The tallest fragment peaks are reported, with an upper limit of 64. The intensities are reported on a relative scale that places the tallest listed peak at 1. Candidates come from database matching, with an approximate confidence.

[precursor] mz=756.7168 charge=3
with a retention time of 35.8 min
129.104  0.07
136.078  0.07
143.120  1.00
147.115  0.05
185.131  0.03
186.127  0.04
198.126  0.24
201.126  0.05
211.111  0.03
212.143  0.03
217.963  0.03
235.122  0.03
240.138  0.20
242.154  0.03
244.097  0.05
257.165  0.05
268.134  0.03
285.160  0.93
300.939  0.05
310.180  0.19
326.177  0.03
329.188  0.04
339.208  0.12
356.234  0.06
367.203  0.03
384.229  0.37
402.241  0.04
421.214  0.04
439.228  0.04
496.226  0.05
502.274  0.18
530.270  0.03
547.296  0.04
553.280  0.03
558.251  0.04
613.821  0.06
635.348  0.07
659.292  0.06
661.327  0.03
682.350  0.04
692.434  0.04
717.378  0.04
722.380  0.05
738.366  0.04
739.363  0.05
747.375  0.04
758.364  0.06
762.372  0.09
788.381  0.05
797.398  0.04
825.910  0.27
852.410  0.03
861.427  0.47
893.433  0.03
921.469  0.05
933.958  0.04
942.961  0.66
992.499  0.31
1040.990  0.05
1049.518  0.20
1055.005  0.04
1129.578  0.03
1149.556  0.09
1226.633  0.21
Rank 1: (cam)-LNVYAGTEHPHAAQSPVEYK (80%); or other (20%)
Neutral mass: 2267.129 Da
Peak labels: 129.10 = y1-H2O; 136.08 = immonium Y; 143.12 = a1; 147.12 = y1; 211.11 = y3-H2O(2+); 235.12 = int. HP; 257.17 = a2; 268.13 = b2-NH3; 285.16 = b2; 310.18 = y2; 326.18 = int. PVE; 356.23 = a3; 367.20 = b3-NH3; 384.23 = b3; 421.21 = y3-H2O; 439.23 = y3; 530.27 = b4-NH3; 547.30 = b4; 613.82 = y11(2+); 635.35 = y5; 682.35 = y12(2+); 722.38 = y6; 738.37 = y13-NH3(2+); 797.40 = y14(2+); 825.91 = y15(2+); 861.43 = y16(2+); 933.96 = y17-H2O(2+); 942.96 = y17(2+); 1049.52 = y19(2+); 1129.58 = y10; 1226.63 = y11

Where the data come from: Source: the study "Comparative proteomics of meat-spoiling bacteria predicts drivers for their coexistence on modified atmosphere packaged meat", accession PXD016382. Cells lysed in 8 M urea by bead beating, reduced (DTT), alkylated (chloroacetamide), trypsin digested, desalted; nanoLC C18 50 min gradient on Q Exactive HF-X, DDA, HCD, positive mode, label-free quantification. Sample details: material: bacterial cells; medium: meat simulation medium; time: exponential growth phase. Protease: trypsin. Acquisition details: instrument Q Exactive HF-X, fragmentation HCD.